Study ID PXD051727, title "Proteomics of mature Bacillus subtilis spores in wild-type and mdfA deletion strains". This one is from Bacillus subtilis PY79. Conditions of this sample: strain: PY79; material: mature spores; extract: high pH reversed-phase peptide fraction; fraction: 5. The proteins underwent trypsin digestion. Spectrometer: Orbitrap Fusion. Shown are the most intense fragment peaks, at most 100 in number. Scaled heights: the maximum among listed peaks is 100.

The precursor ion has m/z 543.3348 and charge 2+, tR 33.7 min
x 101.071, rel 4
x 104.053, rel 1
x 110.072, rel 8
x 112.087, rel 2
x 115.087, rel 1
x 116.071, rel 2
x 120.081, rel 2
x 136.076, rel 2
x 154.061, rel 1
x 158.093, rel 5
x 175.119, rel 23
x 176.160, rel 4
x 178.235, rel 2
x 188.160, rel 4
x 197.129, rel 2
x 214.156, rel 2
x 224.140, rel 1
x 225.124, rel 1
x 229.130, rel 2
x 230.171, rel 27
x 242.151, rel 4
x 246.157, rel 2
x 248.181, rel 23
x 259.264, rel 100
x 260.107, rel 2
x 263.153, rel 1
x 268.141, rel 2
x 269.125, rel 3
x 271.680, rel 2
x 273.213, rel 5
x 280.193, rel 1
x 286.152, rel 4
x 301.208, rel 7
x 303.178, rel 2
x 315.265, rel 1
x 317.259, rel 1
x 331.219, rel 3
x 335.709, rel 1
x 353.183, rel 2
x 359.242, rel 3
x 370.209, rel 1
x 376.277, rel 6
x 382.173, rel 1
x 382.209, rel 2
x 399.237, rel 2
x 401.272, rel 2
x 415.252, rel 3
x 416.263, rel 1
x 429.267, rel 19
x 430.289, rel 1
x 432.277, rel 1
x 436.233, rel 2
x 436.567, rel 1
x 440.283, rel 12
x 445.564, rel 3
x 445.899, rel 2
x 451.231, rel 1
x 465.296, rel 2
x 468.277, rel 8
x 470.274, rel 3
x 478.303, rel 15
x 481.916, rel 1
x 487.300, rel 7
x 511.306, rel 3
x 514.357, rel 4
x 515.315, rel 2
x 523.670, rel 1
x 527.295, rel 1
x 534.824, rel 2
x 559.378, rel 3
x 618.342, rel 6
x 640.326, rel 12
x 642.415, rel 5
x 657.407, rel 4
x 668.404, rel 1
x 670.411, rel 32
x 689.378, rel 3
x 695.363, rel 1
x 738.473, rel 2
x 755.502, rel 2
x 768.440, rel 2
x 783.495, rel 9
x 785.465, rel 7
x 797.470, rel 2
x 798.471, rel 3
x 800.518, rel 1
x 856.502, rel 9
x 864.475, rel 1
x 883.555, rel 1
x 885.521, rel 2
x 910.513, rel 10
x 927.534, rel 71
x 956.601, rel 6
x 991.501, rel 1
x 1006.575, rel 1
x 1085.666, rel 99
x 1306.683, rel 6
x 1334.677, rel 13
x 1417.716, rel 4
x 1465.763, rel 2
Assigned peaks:
| m/z | ion |
|---|---|
| 101.071 | imm(Q) |
| 112.087 | imm(R-NH3) |
| 158.093 | y1-NH3+ |
| 175.119 | y1+ |
| 230.171 | tag ion |
| 273.213 | a1+ |
| 286.152 | y2-NH3+ |
| 301.208 | b1+ |
| 303.178 | y2+ |
| 399.237 | y3-NH3+ |
| 401.272 | a2+ |
| 416.263 | y3+ |
| 429.267 | b2+ |
| 514.357 | a3+ |
| 527.295 | y4-NH3+ |
| 534.824 | parent-NH3++ |
| 642.415 | a4+ |
| 657.407 | y5+ |
| 670.411 | b4+ |
| 755.502 | a5+ |
| 768.440 | y6-NH3+ |
| 783.495 | b5+ |
| 785.465 | y6+ |
| 1085.666 | parent+ |
Plausible peptides:
1. (tmt)-AQLQLQR: low
2. (tmt)-AQLQIQR: low